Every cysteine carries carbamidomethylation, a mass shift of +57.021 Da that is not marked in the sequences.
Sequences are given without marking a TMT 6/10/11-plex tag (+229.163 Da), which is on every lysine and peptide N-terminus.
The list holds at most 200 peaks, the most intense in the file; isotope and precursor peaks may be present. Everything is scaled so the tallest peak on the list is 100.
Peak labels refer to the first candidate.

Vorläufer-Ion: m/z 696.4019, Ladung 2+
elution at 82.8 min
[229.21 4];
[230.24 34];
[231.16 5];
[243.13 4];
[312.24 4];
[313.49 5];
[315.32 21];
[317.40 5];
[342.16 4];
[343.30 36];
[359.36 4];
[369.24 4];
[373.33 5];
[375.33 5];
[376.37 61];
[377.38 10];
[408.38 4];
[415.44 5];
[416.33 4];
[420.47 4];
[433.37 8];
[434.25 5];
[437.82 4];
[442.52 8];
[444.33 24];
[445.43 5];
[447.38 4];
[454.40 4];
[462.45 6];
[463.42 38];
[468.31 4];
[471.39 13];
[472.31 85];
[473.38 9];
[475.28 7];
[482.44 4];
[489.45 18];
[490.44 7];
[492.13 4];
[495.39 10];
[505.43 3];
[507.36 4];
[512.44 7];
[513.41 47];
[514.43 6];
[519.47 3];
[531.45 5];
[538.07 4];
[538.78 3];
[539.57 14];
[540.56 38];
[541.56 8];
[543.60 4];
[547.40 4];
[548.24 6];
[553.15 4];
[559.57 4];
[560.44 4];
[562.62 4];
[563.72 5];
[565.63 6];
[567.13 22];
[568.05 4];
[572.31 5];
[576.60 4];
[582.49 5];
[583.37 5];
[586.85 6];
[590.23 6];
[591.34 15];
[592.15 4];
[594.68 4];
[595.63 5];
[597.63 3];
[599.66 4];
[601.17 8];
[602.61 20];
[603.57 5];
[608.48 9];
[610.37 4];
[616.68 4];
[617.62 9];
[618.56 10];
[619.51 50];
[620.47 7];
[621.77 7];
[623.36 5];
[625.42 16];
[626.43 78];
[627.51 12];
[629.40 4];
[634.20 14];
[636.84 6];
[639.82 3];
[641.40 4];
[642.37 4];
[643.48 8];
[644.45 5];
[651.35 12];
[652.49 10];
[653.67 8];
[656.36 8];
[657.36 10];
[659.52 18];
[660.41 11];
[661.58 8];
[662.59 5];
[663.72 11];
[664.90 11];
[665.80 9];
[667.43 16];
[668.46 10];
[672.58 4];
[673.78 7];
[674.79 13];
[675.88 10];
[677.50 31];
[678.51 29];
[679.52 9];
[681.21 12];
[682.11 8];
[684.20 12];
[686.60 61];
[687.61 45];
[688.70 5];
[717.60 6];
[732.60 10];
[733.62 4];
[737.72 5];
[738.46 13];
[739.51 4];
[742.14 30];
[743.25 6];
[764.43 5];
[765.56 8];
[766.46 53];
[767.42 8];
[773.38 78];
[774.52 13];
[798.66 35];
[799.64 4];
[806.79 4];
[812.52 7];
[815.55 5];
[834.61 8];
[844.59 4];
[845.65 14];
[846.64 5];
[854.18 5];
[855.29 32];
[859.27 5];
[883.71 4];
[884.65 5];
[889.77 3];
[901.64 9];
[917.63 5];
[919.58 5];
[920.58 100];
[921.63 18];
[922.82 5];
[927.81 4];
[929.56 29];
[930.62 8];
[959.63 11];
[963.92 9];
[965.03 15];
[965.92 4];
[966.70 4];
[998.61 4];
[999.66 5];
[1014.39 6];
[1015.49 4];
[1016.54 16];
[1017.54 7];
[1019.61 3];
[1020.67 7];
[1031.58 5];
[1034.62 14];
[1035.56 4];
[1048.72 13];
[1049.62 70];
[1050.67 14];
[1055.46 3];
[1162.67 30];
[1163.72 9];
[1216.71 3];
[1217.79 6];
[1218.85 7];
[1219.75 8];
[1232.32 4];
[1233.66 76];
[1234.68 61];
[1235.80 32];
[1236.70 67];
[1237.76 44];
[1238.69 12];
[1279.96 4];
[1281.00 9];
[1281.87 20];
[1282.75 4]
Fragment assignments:
| m/z | ion |
|---|---|
| 376.37 | y1 |
| 463.42 | y2 |
| 626.43 | y3 |
| 773.38 | y4 |
| 920.58 | y5 |
| 1049.62 | y6 |
| 343.30 | b1 |
| 472.31 | b2 |
| 619.51 | b3 |
| 766.46 | b4 |
| 929.56 | b5 |
| 1016.54 | b6 |
| 1031.58 | y6-18 |
| 454.40 | b2-18 |
| 998.61 | b6-18 |
| 315.32 | a1 |
| 444.33 | a2 |
| 591.34 | a3 |
| 738.46 | a4 |
| 377.38 | y1+i |
| 473.38 | b2+i |
| 620.47 | b3+i |
| 627.51 | y3+i |
| 767.42 | b4+i |
| 774.52 | y4+i |
| 921.63 | y5+i |
| 930.62 | b5+i |
| 1017.54 | b6+i |
| 1050.67 | y6+i |
Peptide matches: {"LEFFYSK": "99%"}
Modifications: only the fixed ones
Formula: C63[13C]8H104N10[15N]2O16
Monoisotopic mass: 1390.7902 Da
Cleavages seen: 6 of 6
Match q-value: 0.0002
Precursor neutral mass: 1390.789 Da

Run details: The material is from Synechococcus elongatus PCC 7942 = FACHB-805. Proteins were cut into peptides with trypsin. Note that the data were acquired on Orbitrap Fusion Lumos with CID fragmentation. Fragment m/z values are accurate only to about 0.5.